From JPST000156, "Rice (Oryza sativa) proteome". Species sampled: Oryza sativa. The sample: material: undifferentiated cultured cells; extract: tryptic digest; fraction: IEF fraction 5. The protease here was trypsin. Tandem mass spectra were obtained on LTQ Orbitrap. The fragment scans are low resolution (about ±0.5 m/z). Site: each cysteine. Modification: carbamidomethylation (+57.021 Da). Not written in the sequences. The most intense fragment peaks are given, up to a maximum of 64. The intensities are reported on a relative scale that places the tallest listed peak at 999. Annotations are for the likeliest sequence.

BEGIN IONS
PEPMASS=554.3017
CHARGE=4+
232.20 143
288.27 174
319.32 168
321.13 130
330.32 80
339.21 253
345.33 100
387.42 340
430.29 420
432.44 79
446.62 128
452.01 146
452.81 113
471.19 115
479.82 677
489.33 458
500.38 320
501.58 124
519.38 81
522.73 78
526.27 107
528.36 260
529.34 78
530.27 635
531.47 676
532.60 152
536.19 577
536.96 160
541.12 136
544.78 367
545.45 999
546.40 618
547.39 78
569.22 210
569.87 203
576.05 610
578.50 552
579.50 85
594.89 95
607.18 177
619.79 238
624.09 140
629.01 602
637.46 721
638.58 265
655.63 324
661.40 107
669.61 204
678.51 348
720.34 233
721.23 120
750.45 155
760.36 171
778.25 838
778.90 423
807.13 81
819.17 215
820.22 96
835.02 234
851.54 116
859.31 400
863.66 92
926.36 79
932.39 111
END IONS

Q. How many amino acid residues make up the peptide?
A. Length: 22 residues.

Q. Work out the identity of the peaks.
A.
232.20 y2 +GR
345.33 y3 +L
432.44 y4 +S
489.33 y5 +G
330.32 y7^2 +LG
578.50 y12^2
629.01 y13^2 +T
678.51 y14^2 +V
760.36 b7
859.31 b8 +V
430.29 b8^2
479.82 b9^2 +V
530.27 b10^2 +T
778.25 b15^2
835.02 b16^2 +L
863.66 b17^2 +G
528.36 y6-18
926.36 b19-18^2

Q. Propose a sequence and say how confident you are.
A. FHGYSPAVVTGKPVDLGGSLGR (prob. 0.99)

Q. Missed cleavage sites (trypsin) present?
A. Missed cleavages: none.

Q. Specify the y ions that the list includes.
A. y2, y3, y4, y5, y7, y12, y13 and y14.

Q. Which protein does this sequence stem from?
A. Glutamate dehydrogenase 1, mitochondrial (GDH1, Q852M0), residues 160 to 181.

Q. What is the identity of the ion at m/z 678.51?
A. The ion y14^2 gives the peak at m/z 678.51; it corresponds to the last 14 residues (VTGKPVDLGGSLGR), charge 2+.